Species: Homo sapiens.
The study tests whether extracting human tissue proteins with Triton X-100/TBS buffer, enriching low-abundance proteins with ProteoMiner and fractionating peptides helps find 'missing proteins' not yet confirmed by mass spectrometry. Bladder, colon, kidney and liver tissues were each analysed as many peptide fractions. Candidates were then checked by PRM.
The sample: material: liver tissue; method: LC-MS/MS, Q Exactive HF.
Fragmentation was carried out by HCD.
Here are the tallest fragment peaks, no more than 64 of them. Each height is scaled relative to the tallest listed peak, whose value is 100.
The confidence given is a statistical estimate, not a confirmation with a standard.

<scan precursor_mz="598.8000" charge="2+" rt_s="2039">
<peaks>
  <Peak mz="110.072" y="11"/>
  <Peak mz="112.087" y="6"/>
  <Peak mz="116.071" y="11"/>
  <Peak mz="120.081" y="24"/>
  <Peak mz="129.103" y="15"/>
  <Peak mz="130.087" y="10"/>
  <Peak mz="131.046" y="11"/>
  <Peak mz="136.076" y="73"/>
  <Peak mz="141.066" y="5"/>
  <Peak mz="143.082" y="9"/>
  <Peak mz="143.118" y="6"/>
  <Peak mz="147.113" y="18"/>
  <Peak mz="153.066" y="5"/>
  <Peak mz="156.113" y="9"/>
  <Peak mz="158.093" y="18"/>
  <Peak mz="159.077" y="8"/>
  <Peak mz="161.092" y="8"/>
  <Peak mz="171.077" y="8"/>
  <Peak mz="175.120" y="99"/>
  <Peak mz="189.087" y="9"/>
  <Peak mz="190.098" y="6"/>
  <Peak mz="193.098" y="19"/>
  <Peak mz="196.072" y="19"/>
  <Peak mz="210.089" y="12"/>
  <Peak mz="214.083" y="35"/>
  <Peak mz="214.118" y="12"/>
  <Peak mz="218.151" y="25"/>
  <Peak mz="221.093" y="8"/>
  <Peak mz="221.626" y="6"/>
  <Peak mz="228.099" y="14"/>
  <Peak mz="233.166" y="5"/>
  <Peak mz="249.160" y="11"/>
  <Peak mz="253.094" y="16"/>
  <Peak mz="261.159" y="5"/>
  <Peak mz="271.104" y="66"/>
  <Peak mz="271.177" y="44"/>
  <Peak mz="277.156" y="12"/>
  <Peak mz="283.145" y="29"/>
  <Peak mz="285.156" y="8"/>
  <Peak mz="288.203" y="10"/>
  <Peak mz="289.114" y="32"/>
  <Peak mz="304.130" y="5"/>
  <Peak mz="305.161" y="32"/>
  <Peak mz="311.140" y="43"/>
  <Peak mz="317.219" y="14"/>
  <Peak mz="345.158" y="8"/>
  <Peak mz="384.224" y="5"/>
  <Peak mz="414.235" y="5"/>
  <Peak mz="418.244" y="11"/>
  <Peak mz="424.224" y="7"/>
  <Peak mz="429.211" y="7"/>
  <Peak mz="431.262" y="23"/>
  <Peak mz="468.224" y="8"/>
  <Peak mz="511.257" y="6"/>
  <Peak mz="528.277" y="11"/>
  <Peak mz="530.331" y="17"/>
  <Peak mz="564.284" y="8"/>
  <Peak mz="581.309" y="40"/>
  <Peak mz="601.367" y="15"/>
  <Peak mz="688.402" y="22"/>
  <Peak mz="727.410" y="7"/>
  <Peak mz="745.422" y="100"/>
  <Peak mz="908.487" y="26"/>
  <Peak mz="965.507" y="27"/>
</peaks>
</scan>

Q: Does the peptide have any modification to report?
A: The answer is yes: carbamylation on the N-terminus.

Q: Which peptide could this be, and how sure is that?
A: [Carbamyl]-STGYGSAVNVAK, 99%

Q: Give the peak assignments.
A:
y1-H2O	129.10
y1-NH3	130.09
b1	131.05
imm(Y)	136.08
int(TG-H2O)	141.07
y1	147.11
int(TG)	159.08
int(GY-CO)	193.10
b2-H2O	214.08
int(VN)	214.12
y2	218.15
int(GY)	221.09
b3-H2O	271.10
int(AVN)	285.16
b3	289.11
y3	317.22
int(AVNV)	384.22
y4-NH3	414.24
y4	431.26
y5	530.33
y6	601.37
y7	688.40
y8-H2O	727.41
y8	745.42
y9	908.49
y10	965.51